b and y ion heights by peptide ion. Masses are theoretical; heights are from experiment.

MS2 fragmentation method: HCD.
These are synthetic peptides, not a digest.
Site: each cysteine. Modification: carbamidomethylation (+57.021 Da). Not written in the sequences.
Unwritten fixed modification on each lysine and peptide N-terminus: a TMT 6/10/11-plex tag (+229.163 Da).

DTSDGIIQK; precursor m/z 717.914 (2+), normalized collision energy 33
345.197 / 350 <b1>; 376.276 / 390 <y1>; 446.245 / 150 <b2>; 504.334 / 350 <y2>; 533.277 / 90 <b3>;
617.418 / 320 <y3>; 648.304 / 1000 <b4>; 705.325 / 140 <b5>; 730.502 / 50 <y4>; 787.524 / 750 <y5>;
818.409 / 300 <b6>; 902.551 / 50 <y6>; 931.493 / 180 <b7>; 989.583 / 80 <y7>; 1059.552 / 110 <b8>;
1090.631 / 130 <y8>

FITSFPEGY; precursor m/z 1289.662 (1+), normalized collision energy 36
182.081 / 30 <y1>; 239.103 / 10 <y2>; 377.239 / 1000 <b1>; 465.198 / 120 <y4>; 490.323 / 630 <b2>;
591.370 / 680 <b3>; 612.266 / 20 <y5>; 678.402 / 720 <b4>; 825.471 / 130 <b5>; 922.524 / 10 <b6>;
1051.566 / 20 <b7>

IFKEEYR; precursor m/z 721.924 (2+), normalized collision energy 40
175.119 / 590 <y1>; 338.182 / 1000 <y2>; 343.254 / 370 <b1>; 467.225 / 260 <y3>; 488.815 / 90 <b4(2+)>;
490.323 / 170 <b2>; 550.801 / 40 <y6(2+)>; 553.337 / 160 <b5(2+)>; 596.267 / 60 <y4>; 634.868 / 90 <b6(2+)>;
847.581 / 120 <b3>; 953.525 / 80 <y5>; 976.623 / 200 <b4>; 1100.594 / 270 <y6>; 1105.666 / 220 <b5>

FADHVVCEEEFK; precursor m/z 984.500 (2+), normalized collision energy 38
376.276 / 250 <y1>; 377.239 / 220 <b1>; 448.276 / 130 <b2>; 523.344 / 210 <y2>; 563.303 / 1000 <b3>;
652.387 / 120 <y3>; 700.362 / 540 <b4>; 781.429 / 120 <y4>; 799.430 / 270 <b5>; 898.498 / 110 <b6>;
910.472 / 60 <y5>; 1058.529 / 20 <b7>; 1070.503 / 160 <y6>; 1169.571 / 200 <y7>; 1187.572 / 40 <b8>;
1268.639 / 90 <y8>; 1316.614 / 30 <b9>; 1405.698 / 100 <y9>; 1445.657 / 50 <b10>; 1520.725 / 20 <y10>

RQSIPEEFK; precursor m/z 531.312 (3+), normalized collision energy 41
193.639 / 90 <b1(2+)>; 257.669 / 140 <b2(2+)>; 262.176 / 30 <y2(2+)>; 301.185 / 1000 <b3(2+)>; 357.727 / 140 <b4(2+)>;
376.276 / 780 <y1>; 386.271 / 200 <b1>; 406.253 / 170 <b5(2+)>; 439.745 / 110 <y5(2+)>; 470.774 / 330 <b6(2+)>;
514.330 / 50 <b2>; 523.344 / 810 <y2>; 535.296 / 220 <b7(2+)>; 601.362 / 370 <b3>; 608.830 / 40 <b8(2+)>;
652.387 / 760 <y3>; 714.446 / 280 <b4>; 781.429 / 520 <y4>; 878.482 / 800 <y5>; 940.541 / 100 <b6>;
991.566 / 20 <y6>; 1069.584 / 110 <b7>; 1216.652 / 30 <b8>

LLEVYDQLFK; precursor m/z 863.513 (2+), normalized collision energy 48
343.254 / 1000 <b1>; 376.276 / 300 <y1>; 456.338 / 480 <b2>; 523.344 / 170 <y2>; 585.381 / 840 <b3>;
636.428 / 70 <y3>; 684.449 / 210 <b4>; 764.487 / 40 <y4>; 847.513 / 50 <b5>; 879.514 / 50 <y5>;
962.540 / 200 <b6>